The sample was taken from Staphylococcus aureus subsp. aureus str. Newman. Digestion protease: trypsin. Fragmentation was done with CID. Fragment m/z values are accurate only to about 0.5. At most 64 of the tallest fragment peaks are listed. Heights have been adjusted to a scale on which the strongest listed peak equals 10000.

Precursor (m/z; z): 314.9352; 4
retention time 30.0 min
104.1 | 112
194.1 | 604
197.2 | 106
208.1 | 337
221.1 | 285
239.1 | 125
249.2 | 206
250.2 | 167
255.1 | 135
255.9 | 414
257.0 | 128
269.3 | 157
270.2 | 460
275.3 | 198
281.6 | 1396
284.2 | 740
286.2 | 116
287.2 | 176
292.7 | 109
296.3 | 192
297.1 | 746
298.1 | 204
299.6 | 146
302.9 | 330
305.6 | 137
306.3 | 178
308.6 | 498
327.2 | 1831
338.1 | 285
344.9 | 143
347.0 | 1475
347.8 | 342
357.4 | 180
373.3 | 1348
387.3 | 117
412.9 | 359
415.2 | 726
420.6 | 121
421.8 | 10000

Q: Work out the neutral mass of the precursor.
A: Multiplying (m/z − 1.00728) by 4 gives a neutral mass of 1255.712 Da.

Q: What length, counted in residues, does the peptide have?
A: A total of 11 residues.

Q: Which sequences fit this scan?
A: IGIMPGYIHKK 0.98

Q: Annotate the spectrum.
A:
373.3: y6++
421.8: y7++
281.6: y7+++
284.2: b3
415.2: b4

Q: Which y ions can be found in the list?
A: y6 and y7.